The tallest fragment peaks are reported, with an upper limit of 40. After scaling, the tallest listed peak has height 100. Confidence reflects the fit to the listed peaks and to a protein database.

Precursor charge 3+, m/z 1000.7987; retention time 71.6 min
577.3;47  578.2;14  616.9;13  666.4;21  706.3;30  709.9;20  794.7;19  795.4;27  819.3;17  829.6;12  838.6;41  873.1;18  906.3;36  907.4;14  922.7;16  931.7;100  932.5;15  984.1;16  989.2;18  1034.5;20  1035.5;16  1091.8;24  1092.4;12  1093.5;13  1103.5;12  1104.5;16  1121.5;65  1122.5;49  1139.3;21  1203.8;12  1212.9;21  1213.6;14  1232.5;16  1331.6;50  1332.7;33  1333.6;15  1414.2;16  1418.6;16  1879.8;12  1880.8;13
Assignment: (tmtpro)-YYEDLDEVSSTSSVSQSLESEDAR
Probability: 0.90
Modifications: a TMTpro tag on the N-terminus | Formula: C119[13C]7H195N29[15N]2O53 | Monoisotopic mass: 2999.3692 Da | Cleavages seen: 10 of 23 | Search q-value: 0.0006 | Source protein: Nuclear pore complex protein Nup214 (NUP214, P35658) | Position in protein: 977-1000 | Taxon: Homo sapiens | Stretches of unproven order: Y1-D6, S10-V14, S20-R24
Identified fragments: 577.3: y5, 706.3: y6, 819.3: y7, 906.3: y8, 1034.5: y9, 1121.5: y10, 1103.5: b6, 1232.5: b7, 616.9: b7^2, 1331.6: b8, 666.4: b8^2, 1418.6: b9, 709.9: b9^2, 1879.8: b14, 984.1: b15^2, 1091.8: b17^2, 1212.9: b19^2, 1104.5: y10-NH3, 838.6: b12-H2O^2, 931.7: b14-H2O^2, 1139.3: b18-H2O^2, 1203.8: b19-H2O^2, 578.2: y5 isotope, 907.4: y8 isotope, 1035.5: y9 isotope, 1122.5: y10 isotope, 1332.7: b8 isotope, 1880.8: b14 isotope

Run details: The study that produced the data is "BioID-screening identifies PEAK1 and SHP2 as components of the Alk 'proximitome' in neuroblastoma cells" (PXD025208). Species: Homo sapiens. Recorded for this sample: strain: neuroblastoma cell line expressing inducible ALK-BirA*; material: cells; extract: streptavidin pull-down of biotinylated proteins. Peptides were produced with trypsin as the protease. The instrument in this experiment was Orbitrap Fusion Lumos; ions were fragmented by CID. Low-resolution MS/MS; allow 0.5 m/z on fragment masses.